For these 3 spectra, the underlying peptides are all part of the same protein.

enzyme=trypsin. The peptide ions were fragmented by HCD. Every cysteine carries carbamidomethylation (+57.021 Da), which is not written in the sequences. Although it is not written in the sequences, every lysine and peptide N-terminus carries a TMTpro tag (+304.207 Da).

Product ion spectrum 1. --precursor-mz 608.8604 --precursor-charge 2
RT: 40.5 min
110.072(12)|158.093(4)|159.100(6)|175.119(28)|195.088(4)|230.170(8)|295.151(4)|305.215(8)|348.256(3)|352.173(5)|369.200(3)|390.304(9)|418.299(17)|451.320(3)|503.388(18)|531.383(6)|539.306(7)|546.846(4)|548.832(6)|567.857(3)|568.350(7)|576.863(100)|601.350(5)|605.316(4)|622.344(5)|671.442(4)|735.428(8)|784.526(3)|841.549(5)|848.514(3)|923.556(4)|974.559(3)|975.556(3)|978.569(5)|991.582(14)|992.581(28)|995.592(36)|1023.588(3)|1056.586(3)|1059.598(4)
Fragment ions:
prec-CH4SO++	576.863
y1	175.119
a2	503.388
b1	418.299
Imm-H	110.072
a1	390.304
whole tag	305.215
y7-CH4SO	735.428
y5	539.306
b2	531.383
b6-CH4SO	841.549
y6-CH4SO	622.344
y3-NH3	352.173
b4-CH4SO	671.442
y1-NH3	158.093
y2-NH3	295.151
b5-CH4SO	784.526
y3	369.200
Candidate: LIM(+15.99)GIGHR - firm

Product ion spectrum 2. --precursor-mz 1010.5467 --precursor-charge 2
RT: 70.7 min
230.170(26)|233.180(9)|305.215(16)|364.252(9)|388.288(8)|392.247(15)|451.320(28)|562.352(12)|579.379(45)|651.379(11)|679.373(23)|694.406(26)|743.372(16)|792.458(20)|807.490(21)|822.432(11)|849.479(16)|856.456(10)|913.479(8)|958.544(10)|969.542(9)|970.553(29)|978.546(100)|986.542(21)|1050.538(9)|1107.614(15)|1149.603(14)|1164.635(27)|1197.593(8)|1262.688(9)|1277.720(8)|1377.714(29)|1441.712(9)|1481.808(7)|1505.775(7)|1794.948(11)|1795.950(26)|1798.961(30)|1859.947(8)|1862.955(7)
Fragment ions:
prec-CH4SO++	978.546
y2	579.379
b10-CH4SO	1377.714
y5	970.553
y1	451.320
y7	1164.635
y3	694.406
b4-CH4SO	679.373
b7-CH4SO	986.542
y4	807.490
b5-CH4SO	792.458
whole tag	305.215
b6-CH4SO	849.479
b4	743.372
y6	1107.614
b1	392.247
b8-CH4SO	1149.603
y2-NH3	562.352
b5	856.456
a1	364.252
b7	1050.538
b10	1441.712
b9-CH4SO	1262.688
y8	1277.720
b6	913.479
b11-CH4SO	1505.775
y10	1481.808
Candidate: SM(+15.99)GFIGHYLDQK - firm

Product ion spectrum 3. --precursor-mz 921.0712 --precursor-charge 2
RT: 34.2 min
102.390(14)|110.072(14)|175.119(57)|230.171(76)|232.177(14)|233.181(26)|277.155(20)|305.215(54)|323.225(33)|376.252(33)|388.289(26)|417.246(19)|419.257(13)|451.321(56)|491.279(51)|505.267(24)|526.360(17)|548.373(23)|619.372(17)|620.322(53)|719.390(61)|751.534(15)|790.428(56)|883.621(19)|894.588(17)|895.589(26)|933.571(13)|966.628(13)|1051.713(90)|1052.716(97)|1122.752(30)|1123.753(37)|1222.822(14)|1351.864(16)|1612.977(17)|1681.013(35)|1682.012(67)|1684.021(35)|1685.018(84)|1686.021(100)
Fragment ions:
y4 iso1	1052.716
y4	1051.713
b4	719.390
b5	790.428
y1	451.321
whole tag	305.215
b3	620.322
b2	491.279
y5 iso1	1123.753
b1	376.252
y5	1122.752
y2	883.621
y4++	526.360
Candidate: ADEVAPAKK - firm

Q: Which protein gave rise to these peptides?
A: ATP-citrate synthase (ACLY, P53396, Homo sapiens).

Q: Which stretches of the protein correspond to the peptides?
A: ADEVAPAKK (461-469), LIMGIGHR (969-976), SMGFIGHYLDQK (1066-1077).

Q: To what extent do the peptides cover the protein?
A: 29 out of 1101 residues (3%).